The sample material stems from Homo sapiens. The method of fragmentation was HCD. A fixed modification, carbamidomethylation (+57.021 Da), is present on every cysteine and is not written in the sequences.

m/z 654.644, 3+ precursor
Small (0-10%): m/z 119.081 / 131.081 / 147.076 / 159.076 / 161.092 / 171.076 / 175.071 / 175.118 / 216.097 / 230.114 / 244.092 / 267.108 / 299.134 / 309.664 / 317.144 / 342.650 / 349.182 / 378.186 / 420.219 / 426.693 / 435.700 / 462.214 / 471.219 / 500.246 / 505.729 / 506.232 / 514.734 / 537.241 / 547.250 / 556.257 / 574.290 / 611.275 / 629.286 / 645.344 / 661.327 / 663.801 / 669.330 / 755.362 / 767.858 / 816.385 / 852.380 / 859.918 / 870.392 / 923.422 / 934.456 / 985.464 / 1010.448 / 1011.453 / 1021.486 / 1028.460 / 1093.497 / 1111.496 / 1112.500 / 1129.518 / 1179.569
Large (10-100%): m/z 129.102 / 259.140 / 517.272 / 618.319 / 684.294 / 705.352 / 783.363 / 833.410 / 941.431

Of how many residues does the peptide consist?
It contains 19 residues.

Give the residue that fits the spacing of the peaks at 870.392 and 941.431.
Taking the difference yields 71.039, in agreement with alanine (A), residue mass 71.037.

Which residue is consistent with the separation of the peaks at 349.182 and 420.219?
The spacing of 71.037 matches alanine (A), whose residue mass is 71.037.

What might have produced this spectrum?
{"SSDKHEVSASTQSTPASSR": "99%"}

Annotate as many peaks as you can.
{"175.118": "y1", "349.182": "y3", "420.219": "y4", "517.272": "y5", "259.140": "y5^2", "618.319": "y6", "309.664": "y6^2", "705.352": "y7", "833.410": "y8", "934.456": "y9", "1021.486": "y10", "1179.569": "y12", "175.071": "b2", "684.294": "b6", "342.650": "b6^2", "783.363": "b7", "870.392": "b8", "435.700": "b8^2", "941.431": "b9", "471.219": "b9^2", "1028.460": "b10", "514.734": "b10^2", "1129.518": "b11", "629.286": "b12^2", "500.246": "y5-17", "816.385": "y8-17", "537.241": "b5-18", "852.380": "b8-18", "426.693": "b8-18^2", "923.422": "b9-18", "462.214": "b9-18^2", "1010.448": "b10-18", "505.729": "b10-18^2", "1111.496": "b11-18", "556.257": "b11-18^2", "663.801": "b13-18^2", "147.076": "a2", "755.362": "a7", "131.081": "int. SA-28", "159.076": "int. SA", "216.097": "int. QS", "230.114": "int. TQ", "267.108": "int. HE", "299.134": "int. STQ-18", "317.144": "int. STQ", "506.232": "b10-18^2 13C", "1011.453": "b10-18 13C", "1112.500": "b11-18 13C"}

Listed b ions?
b2, b6, b7, b8, b9, b10, b11 and b12.

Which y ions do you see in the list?
y1, y3, y4, y5, y6, y7, y8, y9, y10 and y12.